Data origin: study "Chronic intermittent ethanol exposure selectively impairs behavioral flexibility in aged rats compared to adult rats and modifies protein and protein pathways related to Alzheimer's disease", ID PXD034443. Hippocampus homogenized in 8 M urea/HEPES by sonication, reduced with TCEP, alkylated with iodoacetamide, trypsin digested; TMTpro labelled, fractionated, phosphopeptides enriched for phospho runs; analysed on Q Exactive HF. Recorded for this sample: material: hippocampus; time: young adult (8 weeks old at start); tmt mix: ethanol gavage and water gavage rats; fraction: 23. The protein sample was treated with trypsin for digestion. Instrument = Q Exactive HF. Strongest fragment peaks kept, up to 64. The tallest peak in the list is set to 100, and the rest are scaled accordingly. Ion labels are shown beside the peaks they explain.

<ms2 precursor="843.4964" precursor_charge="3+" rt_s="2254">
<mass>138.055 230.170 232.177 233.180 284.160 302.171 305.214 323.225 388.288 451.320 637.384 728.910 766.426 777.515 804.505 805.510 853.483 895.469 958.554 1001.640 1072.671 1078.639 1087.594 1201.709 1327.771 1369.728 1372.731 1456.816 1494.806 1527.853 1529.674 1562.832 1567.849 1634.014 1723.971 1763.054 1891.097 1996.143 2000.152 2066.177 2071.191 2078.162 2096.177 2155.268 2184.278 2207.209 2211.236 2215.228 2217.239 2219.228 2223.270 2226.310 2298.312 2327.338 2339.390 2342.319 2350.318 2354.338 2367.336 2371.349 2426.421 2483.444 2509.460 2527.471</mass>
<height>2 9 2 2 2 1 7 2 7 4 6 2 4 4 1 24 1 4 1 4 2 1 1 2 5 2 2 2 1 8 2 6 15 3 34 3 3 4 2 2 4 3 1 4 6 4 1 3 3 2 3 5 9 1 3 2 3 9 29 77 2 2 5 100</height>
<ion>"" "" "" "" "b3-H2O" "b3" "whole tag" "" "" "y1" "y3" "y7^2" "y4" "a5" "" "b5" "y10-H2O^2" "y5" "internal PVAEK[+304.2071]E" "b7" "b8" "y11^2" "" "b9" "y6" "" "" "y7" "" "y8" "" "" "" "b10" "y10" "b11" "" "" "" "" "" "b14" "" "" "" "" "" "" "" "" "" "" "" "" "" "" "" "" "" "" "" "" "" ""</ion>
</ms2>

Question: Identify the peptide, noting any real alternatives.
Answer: TSLAK[+304.2071]PVAEK[+304.2071]EEGEK[+304.2071]
Assignment confidence: near certain

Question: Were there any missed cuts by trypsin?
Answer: Yes; the enzyme missed 1, after K10.

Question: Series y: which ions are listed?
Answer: y1, y3, y4, y5, y6, y7, y8, y10 and y11.